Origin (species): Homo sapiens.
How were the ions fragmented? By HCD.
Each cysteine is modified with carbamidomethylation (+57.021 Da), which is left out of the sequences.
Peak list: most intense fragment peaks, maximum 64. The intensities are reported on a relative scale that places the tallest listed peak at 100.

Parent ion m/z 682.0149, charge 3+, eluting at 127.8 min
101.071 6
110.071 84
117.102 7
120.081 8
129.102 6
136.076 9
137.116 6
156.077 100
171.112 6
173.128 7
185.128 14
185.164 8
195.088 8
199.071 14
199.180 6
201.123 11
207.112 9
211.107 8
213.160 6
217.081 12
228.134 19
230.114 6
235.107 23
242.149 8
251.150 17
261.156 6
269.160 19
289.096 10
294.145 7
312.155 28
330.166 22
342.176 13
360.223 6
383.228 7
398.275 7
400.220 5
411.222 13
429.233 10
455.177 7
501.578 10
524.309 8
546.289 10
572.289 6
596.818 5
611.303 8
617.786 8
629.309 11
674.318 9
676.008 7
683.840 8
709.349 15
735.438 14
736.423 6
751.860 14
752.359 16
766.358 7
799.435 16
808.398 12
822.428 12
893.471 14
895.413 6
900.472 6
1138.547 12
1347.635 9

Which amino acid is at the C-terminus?
H, histidine.

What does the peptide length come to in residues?
Peptide length = 18 residues.

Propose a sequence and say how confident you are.
ESIVLHGATLQEHTCVLH
P(correct): 99%
Alternatives: none

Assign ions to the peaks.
[(101.07, "Imm-Q"), (110.07, "Imm-H"), (156.08, "y1"), (173.13, "int. SI-CO"), (185.16, "int. IV-CO"), (195.09, "int. HG"), (199.07, "b2-H2O"), (201.12, "int. SI"), (213.16, "int. IV"), (217.08, "b2"), (230.11, "int. GAT"), (242.15, "int. LQ"), (251.15, "y2-H2O"), (269.16, "y2"), (312.16, "b3-H2O"), (330.17, "b3"), (411.22, "b4-H2O"), (429.23, "b4"), (524.31, "b5-H2O"), (611.30, "y5-H2O"), (629.31, "y5"), (674.32, "y12-H2O++"), (676.01, "precursor-H2O+++"), (751.86, "y13++"), (752.36, "y13++ M+1"), (766.36, "y6"), (808.40, "y14++"), (895.41, "y7"), (1347.64, "y12-H2O")]

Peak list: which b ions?
b2, b3 and b4.

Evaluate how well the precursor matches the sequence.
Theoretical m/z 682.0142; mass error +1.0 ppm.

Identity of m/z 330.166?
The ion b3 gives the peak at m/z 330.166; it corresponds to the first 3 residues (ESI), charge 1+.